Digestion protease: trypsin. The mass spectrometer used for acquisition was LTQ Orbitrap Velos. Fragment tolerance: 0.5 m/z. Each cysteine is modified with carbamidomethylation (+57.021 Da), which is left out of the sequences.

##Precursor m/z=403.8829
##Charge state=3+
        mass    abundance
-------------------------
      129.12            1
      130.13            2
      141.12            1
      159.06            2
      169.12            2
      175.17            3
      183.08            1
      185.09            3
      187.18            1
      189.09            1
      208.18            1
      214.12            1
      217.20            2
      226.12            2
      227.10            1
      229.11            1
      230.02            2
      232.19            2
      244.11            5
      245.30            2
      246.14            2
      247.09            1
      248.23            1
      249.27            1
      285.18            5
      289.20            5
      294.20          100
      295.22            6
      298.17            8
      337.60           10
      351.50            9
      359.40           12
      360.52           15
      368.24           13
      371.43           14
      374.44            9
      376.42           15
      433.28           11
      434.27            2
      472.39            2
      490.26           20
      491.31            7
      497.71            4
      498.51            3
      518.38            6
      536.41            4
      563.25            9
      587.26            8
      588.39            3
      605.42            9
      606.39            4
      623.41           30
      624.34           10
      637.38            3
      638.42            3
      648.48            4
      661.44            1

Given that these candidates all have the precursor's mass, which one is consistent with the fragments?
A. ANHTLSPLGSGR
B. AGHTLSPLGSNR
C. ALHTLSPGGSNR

Answer: C (ALHTLSPGGSNR). Matching b and y ions: 8 for A, 9 for B and 16 for C.

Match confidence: 99%
Interpreted peaks: y1 (175.17) | y2 (289.20) | y3 (376.42) | y4 (433.28) | y5 (490.26) | y6 (587.26) | y7^2 (337.60) | b2 (185.09) | b5 (536.41) | b6 (623.41) | b6-H2O (605.42) | a3 or y6^2 (294.20) | y4+i (434.27) | y5+i (491.31) | y6+i (588.39) | b6-H2O+i (606.39) | b6+i (624.34)